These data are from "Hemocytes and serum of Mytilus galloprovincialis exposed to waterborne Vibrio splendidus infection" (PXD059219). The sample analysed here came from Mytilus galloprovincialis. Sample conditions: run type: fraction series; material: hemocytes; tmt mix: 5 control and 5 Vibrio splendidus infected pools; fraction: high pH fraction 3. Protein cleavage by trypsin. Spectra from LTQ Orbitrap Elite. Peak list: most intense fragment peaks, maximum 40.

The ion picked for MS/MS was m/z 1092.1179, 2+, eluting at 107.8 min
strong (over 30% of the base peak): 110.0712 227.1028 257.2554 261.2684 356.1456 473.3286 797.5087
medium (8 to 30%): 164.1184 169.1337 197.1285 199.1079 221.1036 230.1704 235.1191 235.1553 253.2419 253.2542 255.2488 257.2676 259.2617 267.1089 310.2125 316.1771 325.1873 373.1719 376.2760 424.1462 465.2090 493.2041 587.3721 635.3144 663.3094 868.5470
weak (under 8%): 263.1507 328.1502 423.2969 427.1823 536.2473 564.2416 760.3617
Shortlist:
- VAPEEHPVLLTEAPLNPK[TMT6plex]	high, 90%
Mods: a TMT 6/10/11-plex tag on K18
Elemental formula: C97[13C]4H164N23[15N]O29
Theoretical neutral mass: 2182.2201 Da
Explained intensity: 52%
Cleavages seen: 7 of 17
Neutral mass: 2182.221 Da
Stretches of unproven order: V1-H6, V8-E12, P14-L15
Marked peaks: 110.0712 [imm H] | 230.1704 [tag ion] | 310.2125 [internal PVL] | 325.1873 [internal PLN] | 356.1456 [internal PEE] | 376.2760 [y(1)] | 423.2969 [internal PVLL] | 427.1823 [internal APEE] | 473.3286 [y(2)] | 493.2041 [internal PEEH] | 587.3721 [y(3)] | 635.3144 [a(6)] | 663.3094 [b(6)] | 760.3617 [b(7)] | 797.5087 [y(5)] | 868.5470 [y(6)]